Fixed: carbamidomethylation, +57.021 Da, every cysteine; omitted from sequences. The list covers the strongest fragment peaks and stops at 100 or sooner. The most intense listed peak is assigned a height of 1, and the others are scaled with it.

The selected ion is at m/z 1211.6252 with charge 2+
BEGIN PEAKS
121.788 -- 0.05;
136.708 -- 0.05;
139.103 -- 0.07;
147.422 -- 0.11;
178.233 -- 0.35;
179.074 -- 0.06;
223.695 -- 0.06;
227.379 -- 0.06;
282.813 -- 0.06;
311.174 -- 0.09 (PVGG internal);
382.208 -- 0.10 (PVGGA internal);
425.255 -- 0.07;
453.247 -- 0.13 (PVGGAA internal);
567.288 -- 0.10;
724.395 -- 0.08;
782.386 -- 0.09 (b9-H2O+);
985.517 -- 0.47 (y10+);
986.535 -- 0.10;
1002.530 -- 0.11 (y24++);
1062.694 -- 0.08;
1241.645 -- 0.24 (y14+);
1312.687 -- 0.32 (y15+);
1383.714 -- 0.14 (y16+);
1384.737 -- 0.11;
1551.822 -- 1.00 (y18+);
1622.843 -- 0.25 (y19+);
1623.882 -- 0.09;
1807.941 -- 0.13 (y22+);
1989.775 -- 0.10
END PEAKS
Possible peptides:
1. LSSMPVGGAAPAAAGGAAPAAAAAEEKK [90%]
PTMs: none | Calculated mass: 2421.2322 Da | Share of listed intensity explained: 65% | Protein: Large ribosomal subunit protein P2 (LOC113502816, A0A7E5WJL7)

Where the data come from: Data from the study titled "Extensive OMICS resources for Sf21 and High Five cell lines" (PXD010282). Species listed for the study: Spodoptera frugiperda and Trichoplusia ni. Sample details: strain: High Five; material: cells; extract: tryptic peptides, high pH reversed-phase prefractionated; method: MaxQuant Andromeda peak list, HCD FTMS. Digestion of the proteins employed trypsin. These are deconvoluted peaks, so an ion of higher charge, the precursor included, can appear at its 1+ m/z.